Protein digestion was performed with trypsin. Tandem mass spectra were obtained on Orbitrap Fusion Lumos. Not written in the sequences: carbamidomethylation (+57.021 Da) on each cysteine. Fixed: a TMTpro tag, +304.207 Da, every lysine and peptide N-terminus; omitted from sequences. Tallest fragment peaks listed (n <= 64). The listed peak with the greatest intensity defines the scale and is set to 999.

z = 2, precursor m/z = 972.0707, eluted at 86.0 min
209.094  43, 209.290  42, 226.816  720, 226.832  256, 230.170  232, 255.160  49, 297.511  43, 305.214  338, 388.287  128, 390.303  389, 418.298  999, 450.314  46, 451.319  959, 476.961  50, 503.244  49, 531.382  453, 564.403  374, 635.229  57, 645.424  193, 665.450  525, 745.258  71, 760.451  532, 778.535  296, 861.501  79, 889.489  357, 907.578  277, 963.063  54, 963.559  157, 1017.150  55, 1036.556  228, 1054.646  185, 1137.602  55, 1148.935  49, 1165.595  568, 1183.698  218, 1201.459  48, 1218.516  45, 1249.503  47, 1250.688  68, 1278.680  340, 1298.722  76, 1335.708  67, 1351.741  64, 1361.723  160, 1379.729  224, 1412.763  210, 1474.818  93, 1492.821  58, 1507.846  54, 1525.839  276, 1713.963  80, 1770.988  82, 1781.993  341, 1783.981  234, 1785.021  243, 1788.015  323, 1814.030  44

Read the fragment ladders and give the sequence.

At charge 2+, a precursor m/z of 972.0707 gives a neutral mass of 1942.127 Da.

Reading from the C-terminal end, the y series starts at water plus a proton (19.018):
y1 451.319: +432.301 = K(+304.21)
y2 564.403: +113.084 = L/I
y3 665.450: +101.047 = T
y4 778.535: +113.085 = L/I
y5 907.578: +129.043 = E
y6 1054.646: +147.068 = F
y7 1183.698: +129.052 = E
y8 1298.722: +115.024 = D
y9 1412.763: +114.041 = N
y10 1525.839: +113.076 = L/I
Interval from the last y ion to the full peptide (MH+): 417.30 = L/I with the terminal +304.21

b fragments, read from the N-terminus, starting with one proton (1.007):
b1 418.298: +417.291 = L/I with the terminal +304.21
b2 531.382: +113.084 = L/I
b3 645.424: +114.042 = N
b4 760.451: +115.027 = D
b5 889.489: +129.038 = E
b6 1036.556: +147.067 = F
b7 1165.595: +129.039 = E
b8 1278.680: +113.085 = L/I
b9 1379.729: +101.049 = T
b10 1492.821: +113.092 = L/I
The whole peptide (MH+ - H2O) lies 432.30 above the last b ion, matching K(+304.21)

IINDEFELTLK matches; calculated mass 1942.127 Da. The mass differences alone cannot distinguish L from I.

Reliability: 0.99
Peak identities: [(451.319, "y1"), (564.403, "y2"), (665.450, "y3"), (778.535, "y4"), (907.578, "y5"), (1054.646, "y6"), (1183.698, "y7"), (1298.722, "y8"), (1412.763, "y9"), (1525.839, "y10"), (418.298, "b1"), (531.382, "b2"), (645.424, "b3"), (760.451, "b4"), (889.489, "b5"), (1036.556, "b6"), (1165.595, "b7"), (1278.680, "b8"), (1379.729, "b9"), (1492.821, "b10"), (1361.723, "b9-H2O"), (1474.818, "b10-H2O"), (390.303, "a1"), (861.501, "a5"), (1137.602, "a7"), (1250.688, "a8"), (1351.741, "a9"), (963.063, "parent-H2O^2"), (963.559, "parent-NH3^2"), (305.214, "whole tag")]